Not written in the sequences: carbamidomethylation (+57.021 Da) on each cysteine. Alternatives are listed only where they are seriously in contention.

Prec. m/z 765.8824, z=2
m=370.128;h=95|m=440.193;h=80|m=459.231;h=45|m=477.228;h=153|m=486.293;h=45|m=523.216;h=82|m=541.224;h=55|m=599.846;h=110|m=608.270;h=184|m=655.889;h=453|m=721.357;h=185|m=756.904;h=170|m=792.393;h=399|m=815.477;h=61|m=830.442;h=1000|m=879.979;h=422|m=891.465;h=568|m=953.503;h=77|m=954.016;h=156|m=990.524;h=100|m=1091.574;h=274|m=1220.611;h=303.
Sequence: YFETVVALMSDQK (99%)
Modified residues: none; Formula: C69H107N15O22S; Error: +4.4 ppm; Share of listed intensity explained: 46%; Backbone bonds with an ion: 8 of 12; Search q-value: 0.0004; Precursor neutral mass: 1529.750 Da
Fragment matches:
y_4: 477.23
b_4-H2O: 523.22
b_4: 541.22
y_5: 608.27
y_6: 721.36
y_7: 792.39
y_8: 891.47
y_9: 990.52
y_10: 1091.57
y_11: 1220.61

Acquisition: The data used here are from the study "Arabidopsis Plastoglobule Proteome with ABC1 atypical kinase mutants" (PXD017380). In terms of species, the sample is from Arabidopsis thaliana. Recorded for this sample: strain: Col-0; time: 2.5 weeks growth; medium: soil, 16 hour photoperiod. Proteolysis was carried out with trypsin. Instrument | Q Exactive.